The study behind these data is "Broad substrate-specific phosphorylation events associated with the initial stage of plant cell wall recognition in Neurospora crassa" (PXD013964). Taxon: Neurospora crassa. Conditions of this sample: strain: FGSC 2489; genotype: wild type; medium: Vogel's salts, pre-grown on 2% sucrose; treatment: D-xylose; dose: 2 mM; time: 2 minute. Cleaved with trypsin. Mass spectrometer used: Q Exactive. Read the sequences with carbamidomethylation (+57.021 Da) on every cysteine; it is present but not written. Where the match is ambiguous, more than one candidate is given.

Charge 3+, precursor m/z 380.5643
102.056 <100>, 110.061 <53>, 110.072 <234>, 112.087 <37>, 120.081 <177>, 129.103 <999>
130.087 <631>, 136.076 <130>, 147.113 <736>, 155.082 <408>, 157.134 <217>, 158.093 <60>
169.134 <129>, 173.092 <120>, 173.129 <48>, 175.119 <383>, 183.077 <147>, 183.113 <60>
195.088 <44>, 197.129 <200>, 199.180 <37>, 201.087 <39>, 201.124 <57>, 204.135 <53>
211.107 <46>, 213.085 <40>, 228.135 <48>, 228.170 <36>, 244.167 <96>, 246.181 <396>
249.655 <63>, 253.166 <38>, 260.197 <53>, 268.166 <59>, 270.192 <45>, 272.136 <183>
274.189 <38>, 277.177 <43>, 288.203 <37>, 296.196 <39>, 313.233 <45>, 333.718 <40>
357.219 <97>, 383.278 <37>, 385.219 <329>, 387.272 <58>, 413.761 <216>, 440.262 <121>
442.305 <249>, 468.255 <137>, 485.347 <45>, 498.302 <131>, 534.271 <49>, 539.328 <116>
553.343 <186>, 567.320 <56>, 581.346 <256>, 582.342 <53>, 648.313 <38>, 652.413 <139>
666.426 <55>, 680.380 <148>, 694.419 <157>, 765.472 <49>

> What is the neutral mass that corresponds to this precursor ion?
(m/z − 1.00728) × 3 = 1138.671 Da.

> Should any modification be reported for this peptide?
No, none to report.

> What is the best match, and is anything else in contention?
EAIIRDPVVK
Probability: 0.99

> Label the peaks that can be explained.
y1-H2O 129.103; y1 147.113; y1-NH3 130.087; y2 246.181; int IRD 385.219; y4 442.305; y7++ 413.761; b2-H2O 183.077; int RDPV 468.255; int IIRD 498.302; a2 173.092; a1 102.056; y6++ 357.219; y3++ 173.129; b2 201.087; int PVV 296.196; R-NH3 immonium 112.087; int IIR 383.278; y2-H2O 228.170

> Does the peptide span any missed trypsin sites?
The number of missed sites is 1: after R5.

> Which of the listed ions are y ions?
y1, y2, y3, y4, y6 and y7.

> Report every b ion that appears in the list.
b2.

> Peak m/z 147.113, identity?
m/z 147.113: y1, the last residue (K), charge 1+.